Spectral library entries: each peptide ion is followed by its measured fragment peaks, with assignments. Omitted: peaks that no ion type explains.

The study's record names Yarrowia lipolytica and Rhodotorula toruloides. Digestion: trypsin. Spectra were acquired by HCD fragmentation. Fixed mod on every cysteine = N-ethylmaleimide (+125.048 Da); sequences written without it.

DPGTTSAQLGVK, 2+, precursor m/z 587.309
Mz 129.102 Int 6.88 y1-H2O
Mz 130.086 Int 5.68 y1-NH3
Mz 147.112 Int 17.09 y1
Mz 185.091 Int 48.17 a2
Mz 213.087 Int 26.49 b2
Mz 252.097 Int 10.50 b3-H2O
Mz 270.108 Int 27.47 b3
Mz 303.202 Int 15.55 y3
Mz 343.160 Int 5.90 a4
Mz 353.146 Int 12.77 b4-H2O
Mz 371.156 Int 26.51 b4
Mz 416.286 Int 9.81 y4
Mz 454.192 Int 10.57 b5-H2O
Mz 472.201 Int 6.09 b5
Mz 472.263 Int 7.20 y10-H2O 2+
Mz 520.790 Int 33.84 y11-H2O 2+
Mz 529.796 Int 37.89 y11 2+
Mz 544.347 Int 7.28 y5
Mz 578.304 Int 43.46 precursor-H2O 2+
Mz 615.384 Int 18.90 y6
Mz 702.414 Int 55.91 y7
Mz 803.461 Int 100.00 y8
Mz 904.507 Int 32.30 y9
Mz 943.520 Int 13.90 y10-H2O
Mz 961.529 Int 73.19 y10
Probability: 99%

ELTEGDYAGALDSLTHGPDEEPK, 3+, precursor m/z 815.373
Mz 136.075 Int 23.05 imm Y
Mz 215.138 Int 100.00 a2
Mz 225.122 Int 24.50 b2-H2O
Mz 243.133 Int 29.85 b2
Mz 244.164 Int 65.83 y2
Mz 326.171 Int 40.34 b3-H2O
Mz 502.248 Int 27.55 y4
Mz 771.351 Int 38.07 y7
Mz 783.378 Int 46.22 y15 2+
Mz 809.707 Int 25.85 precursor-NH3 3+
Mz 818.895 Int 44.38 y16 2+
Mz 900.426 Int 46.96 y17 2+
Mz 900.925 Int 77.87 y17 2+ iso1
Mz 957.942 Int 19.91 y18 2+
Mz 977.951 Int 19.75 y19-NH3 2+
Mz 986.453 Int 85.72 y19 2+
Mz 1009.449 Int 23.80 y9
Mz 1042.469 Int 33.54 y20-NH3 2+
Mz 1050.967 Int 28.20 y20 2+
Mz 1101.496 Int 33.80 y21 2+
Probability: 99%

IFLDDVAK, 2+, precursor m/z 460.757
Mz 120.080 Int 37.13 imm F
Mz 129.101 Int 5.32 y1-H2O
Mz 147.112 Int 9.38 y1
Mz 218.148 Int 12.36 y2
Mz 233.163 Int 56.98 a2
Mz 261.159 Int 18.59 b2
Mz 317.218 Int 5.84 y3
Mz 344.141 Int 4.78 internal LDD
Mz 404.209 Int 3.56 y7 2+
Mz 415.219 Int 4.50 y4-NH3
Mz 432.243 Int 8.00 y4
Mz 547.273 Int 15.14 y5
Mz 660.356 Int 100.00 y6
Mz 807.425 Int 67.87 y7
Probability: 99%